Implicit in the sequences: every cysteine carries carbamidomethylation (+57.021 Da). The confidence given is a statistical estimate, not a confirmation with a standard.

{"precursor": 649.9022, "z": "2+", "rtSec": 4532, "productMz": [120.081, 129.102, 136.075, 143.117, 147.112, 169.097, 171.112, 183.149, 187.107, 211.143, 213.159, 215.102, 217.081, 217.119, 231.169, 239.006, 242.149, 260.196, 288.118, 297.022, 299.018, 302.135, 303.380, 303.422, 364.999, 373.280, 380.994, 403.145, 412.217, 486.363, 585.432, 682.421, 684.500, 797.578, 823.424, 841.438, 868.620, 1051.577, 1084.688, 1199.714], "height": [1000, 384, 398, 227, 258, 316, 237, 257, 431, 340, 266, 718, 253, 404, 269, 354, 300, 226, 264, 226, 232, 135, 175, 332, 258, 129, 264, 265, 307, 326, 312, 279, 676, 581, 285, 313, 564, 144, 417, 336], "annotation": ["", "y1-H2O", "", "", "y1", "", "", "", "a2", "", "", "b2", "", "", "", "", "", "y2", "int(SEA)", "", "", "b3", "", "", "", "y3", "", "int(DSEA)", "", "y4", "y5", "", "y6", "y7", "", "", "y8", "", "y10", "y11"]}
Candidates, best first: {"VDSEAIVVLLLK": 0.99}
Modifications: none | Formula: C60H107N13O18 | Mass error: +3.2 ppm | Share of listed intensity explained: 45% | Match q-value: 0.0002 | Residues whose order the peaks leave open: none

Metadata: Digest: trypsin. Ions fragmented via HCD.